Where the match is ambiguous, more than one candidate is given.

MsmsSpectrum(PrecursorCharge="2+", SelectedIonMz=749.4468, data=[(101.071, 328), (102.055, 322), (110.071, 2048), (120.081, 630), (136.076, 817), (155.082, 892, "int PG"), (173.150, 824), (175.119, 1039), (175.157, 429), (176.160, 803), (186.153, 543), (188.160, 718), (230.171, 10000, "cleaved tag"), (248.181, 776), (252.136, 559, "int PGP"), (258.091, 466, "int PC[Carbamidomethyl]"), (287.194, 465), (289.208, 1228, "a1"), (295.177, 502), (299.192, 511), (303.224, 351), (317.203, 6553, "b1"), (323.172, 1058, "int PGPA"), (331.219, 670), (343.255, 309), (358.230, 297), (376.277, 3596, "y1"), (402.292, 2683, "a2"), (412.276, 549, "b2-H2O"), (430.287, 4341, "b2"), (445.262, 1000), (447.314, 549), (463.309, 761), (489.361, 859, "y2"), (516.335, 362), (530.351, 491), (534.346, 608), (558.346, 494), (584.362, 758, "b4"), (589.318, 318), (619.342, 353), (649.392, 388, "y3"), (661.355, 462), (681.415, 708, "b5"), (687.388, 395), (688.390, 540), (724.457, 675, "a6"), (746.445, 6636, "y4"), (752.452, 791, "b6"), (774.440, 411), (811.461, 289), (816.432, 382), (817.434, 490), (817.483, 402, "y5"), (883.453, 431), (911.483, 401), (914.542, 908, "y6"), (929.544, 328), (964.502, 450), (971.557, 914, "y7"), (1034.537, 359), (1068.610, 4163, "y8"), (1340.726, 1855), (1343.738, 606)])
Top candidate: [TMT6plex]-SLPGPAPC[Carbamidomethyl]LK[TMT6plex]
Confidence: 0.99
Close rivals: nothing close
Modified residues: a TMT 6/10/11-plex tag on the N-terminus, carbamidomethylation on C8 and a TMT 6/10/11-plex tag on K10 | Monoisotopic mass: 1496.8791 Da | Precursor mass error: -0.0 ppm | Intensity explained: 67% | Bond coverage: 9 of 9 | From protein: AMP deaminase 2 (AMPD2, Q01433) | Protein positions: 46-55 | Neutral mass: 1496.879 Da | Order taken from the database: none

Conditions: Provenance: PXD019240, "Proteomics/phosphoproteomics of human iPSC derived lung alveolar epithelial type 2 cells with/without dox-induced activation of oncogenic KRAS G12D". The biological material was derived from Homo sapiens. Experimental condition: strain: iPSC line with NKX2-1 GFP and SFTPC tdTomato reporters; material: iPSC-derived alveolar epithelial type 2 cells; genotype: doxycycline-inducible KRAS G12D in AAVS1; extract: whole proteome; tmt mix: doxycycline vs vehicle. Digest: trypsin. Note that the instrument was Q Exactive HF-X. Multiply charged fragments may be listed at their singly charged m/z, since the data were charge-deconvoluted.